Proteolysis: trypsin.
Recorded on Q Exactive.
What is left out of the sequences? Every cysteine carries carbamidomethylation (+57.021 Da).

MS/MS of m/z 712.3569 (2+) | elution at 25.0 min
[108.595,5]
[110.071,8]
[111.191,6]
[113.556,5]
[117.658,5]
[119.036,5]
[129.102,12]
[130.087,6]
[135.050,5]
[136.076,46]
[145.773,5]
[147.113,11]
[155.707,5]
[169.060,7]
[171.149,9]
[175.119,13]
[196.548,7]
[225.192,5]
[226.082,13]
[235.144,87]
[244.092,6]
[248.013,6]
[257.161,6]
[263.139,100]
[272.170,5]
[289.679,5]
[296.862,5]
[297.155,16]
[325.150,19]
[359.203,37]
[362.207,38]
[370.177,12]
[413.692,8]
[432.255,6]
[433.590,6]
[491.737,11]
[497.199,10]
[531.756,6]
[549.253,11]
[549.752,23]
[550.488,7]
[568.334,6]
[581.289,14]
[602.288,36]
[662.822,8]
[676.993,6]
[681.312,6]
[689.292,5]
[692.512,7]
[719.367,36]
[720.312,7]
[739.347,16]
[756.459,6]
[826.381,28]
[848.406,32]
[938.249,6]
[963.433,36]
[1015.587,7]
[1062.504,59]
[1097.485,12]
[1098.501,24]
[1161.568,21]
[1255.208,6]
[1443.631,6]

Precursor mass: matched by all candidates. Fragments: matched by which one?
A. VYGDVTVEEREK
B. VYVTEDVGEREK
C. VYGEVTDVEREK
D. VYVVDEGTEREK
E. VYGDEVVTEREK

(D)

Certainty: very strong
Ion assignments:
263.139	b2
235.144	a2
1062.504	y9
136.076	immonium Y
362.207	b3
719.367	y6
963.433	y8
848.406	y7
1161.568	y10
581.289	y10^2
129.102	y1-H2O
147.113	y1
662.822	y11^2
130.087	y1-NH3
531.756	y9^2
432.255	y3